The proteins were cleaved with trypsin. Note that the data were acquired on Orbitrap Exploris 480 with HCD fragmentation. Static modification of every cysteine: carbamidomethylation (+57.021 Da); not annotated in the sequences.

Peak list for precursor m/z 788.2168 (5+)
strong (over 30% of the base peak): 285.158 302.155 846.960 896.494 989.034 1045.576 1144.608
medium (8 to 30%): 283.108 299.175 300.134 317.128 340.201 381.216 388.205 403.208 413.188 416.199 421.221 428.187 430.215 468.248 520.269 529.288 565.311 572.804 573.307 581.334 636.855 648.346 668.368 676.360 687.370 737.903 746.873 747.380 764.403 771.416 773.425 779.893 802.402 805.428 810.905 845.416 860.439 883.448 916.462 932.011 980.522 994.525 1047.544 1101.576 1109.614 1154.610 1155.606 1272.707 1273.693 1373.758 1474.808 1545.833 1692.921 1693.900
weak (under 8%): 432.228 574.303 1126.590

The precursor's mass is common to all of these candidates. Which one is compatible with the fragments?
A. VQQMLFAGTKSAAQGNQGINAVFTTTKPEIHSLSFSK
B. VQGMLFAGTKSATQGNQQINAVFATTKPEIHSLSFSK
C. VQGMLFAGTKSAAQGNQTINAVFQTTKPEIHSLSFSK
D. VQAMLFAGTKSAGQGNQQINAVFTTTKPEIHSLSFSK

Answer: B
In terms of matched b and y ions, the counts are 16 for A, 27 for B, 21 for C and 18 for D.

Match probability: 0.99
Ion assignments:
285.158 → b(3)
299.175 → int(INA)
300.134 → int(QGN)
302.155 → int(GML)
317.128 → int(QGM)
381.216 → y(3)
388.205 → a(4)
416.199 → b(4)
430.215 → int(QGML)
432.228 → int(NAVF)
468.248 → y(4)
529.288 → b(5)
572.804 → y(10)(2+)
573.307 → y(10)(2+)+i
581.334 → y(5)
636.855 → y(11)(2+)
668.368 → y(6)
676.360 → b(6)
737.903 → y(13)(2+)
773.425 → y(14)(2+)
805.428 → y(7)
846.960 → y(15)(2+)
860.439 → b(17)(2+)
896.494 → y(16)(2+)
932.011 → y(17)(2+)
980.522 → y(18)-NH3(2+)
989.034 → y(18)(2+)
1045.576 → y(19)(2+)
1047.544 → y(9)
1109.614 → y(20)(2+)
1126.590 → y(10)-H2O
1144.608 → y(10)
1272.707 → y(11)
1373.758 → y(12)
1474.808 → y(13)
1545.833 → y(14)
1692.921 → y(15)